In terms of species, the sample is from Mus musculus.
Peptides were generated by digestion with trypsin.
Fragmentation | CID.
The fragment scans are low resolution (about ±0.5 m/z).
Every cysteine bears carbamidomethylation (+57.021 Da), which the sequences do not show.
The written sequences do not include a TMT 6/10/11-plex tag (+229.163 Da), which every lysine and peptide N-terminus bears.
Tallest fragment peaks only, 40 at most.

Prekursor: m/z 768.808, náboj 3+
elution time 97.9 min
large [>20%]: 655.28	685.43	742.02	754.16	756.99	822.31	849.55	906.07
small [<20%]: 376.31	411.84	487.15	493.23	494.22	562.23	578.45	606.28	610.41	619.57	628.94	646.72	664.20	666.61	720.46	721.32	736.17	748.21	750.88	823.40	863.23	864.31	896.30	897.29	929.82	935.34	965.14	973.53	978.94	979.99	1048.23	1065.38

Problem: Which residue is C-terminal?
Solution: Lysine, K.

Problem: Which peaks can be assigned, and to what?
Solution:
mz,ion
742.02,b9++
822.31,y4
685.43,b8++
823.40,y4 iso1
628.94,b7++
965.14,b12++
411.84,y4++
562.23,y2
376.31,y1
973.53,b5
666.61,y8++

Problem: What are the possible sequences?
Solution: KVSSLPWLLPYWK
Certainty: 99%

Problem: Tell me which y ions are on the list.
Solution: y1, y2, y4 and y8.

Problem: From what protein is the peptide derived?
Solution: Isoamyl acetate-hydrolyzing esterase 1 homolog (Iah1, Q9DB29), residues 220 to 232.

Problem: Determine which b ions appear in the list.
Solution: b5, b7, b8, b9 and b12.